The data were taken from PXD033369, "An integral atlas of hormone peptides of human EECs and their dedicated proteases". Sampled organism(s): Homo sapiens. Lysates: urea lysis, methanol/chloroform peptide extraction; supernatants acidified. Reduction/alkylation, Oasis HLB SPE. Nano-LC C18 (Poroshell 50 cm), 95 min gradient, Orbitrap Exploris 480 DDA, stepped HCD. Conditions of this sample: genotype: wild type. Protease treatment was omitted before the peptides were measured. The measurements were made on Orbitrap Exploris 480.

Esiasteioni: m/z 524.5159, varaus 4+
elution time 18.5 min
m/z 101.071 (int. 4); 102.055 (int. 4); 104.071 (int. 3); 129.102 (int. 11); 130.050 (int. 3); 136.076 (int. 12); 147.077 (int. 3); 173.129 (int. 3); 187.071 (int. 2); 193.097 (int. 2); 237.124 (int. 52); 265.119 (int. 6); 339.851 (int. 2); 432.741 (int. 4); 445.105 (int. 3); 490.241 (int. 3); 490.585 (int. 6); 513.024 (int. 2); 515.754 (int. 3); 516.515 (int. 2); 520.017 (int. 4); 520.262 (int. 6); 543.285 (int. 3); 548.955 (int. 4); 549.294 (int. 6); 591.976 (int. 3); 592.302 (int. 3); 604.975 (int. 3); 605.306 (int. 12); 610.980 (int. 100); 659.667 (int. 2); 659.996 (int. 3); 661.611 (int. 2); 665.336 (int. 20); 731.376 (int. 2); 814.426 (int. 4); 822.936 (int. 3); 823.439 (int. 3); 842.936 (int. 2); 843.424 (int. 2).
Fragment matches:
y15³⁺ 610.98
a2 237.12
y16³⁺ 665.34
Imm-Y 136.08
b2 265.12
p-NH3⁴⁺ 520.26
y13³⁺ iso1 549.29
Imm-Q 101.07
Imm-E 102.06
y13-NH3²⁺ 814.43
y13³⁺ 548.96
p-H2O⁴⁺ 520.02
y1-NH3 130.05
y1 147.08
y13²⁺ iso1 823.44
y13²⁺ 822.94
b8²⁺ 490.24
y14³⁺ 591.98
y2-NH3 187.07
y6 731.38
Best match: TYGELQRMQEKERNKGQ
Conf.: 0.90
Alternatives: -
Mods: none
Formula: C86H143N29O30S
Theoretical neutral mass: 2094.0276 Da
Mass error: +3.3 ppm
Cleavages seen: 7 of 16
Source protein: Promotilin (MLN, P12872)
Position in protein: 31-47
Protein's organism: Homo sapiens
Residues the ladder does not order: L5-M8, Q9-K11, E12-G16